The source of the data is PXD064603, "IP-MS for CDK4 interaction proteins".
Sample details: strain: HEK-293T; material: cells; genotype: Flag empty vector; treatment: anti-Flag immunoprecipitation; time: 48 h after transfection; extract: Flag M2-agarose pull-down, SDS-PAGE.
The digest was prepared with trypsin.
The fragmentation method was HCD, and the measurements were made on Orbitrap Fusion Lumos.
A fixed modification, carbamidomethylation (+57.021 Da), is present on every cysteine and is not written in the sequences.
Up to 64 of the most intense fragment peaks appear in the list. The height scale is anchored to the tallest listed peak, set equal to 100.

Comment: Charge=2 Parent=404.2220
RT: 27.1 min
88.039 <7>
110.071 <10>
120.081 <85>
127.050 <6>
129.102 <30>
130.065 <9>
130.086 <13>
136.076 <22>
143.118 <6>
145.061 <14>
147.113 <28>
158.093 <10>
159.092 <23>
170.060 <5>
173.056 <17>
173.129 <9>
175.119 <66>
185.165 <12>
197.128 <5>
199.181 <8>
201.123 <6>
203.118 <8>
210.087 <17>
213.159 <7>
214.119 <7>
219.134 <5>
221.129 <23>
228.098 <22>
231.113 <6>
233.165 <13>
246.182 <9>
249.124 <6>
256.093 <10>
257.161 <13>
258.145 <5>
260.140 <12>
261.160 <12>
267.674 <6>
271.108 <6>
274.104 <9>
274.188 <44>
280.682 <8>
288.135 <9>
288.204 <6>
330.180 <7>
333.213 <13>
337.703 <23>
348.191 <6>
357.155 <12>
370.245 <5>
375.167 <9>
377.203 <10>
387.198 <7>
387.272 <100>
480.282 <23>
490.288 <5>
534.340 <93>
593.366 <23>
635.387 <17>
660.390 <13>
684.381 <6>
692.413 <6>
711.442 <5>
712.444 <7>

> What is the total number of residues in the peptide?
It has 7 residues.

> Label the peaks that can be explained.
y1 +R = 175.119; y2 +V = 274.188; y3 +L = 387.272; y4 +F = 534.340; y4^2+ = 267.674; y5 +T = 635.387; y6 +G = 692.413; b2 +DG = 173.056; b3 +T = 274.104; y1-17 = 158.093; y2-17 = 257.161; y3-17 = 370.245; y6-18^2+ = 337.703; b3-18 = 256.093; a1 = 88.039; a2 = 145.061; LV-28 internal = 185.165; LV internal = 213.159; TF-28 internal = 221.129; TF-18 internal = 231.113; FL-28 internal = 233.165; TF internal = 249.124; FL internal = 261.160; F immonium = 120.081

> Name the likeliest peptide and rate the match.
DGTFLVR
Probability: 0.99

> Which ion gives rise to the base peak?
For m/z 387.272, the assignment is y3: the last 3 residues (LVR), charge 1+.

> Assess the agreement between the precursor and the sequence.
Error in ppm: +1.0 (calculated m/z 404.2216).

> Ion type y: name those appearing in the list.
y1, y2, y3, y4, y5 and y6.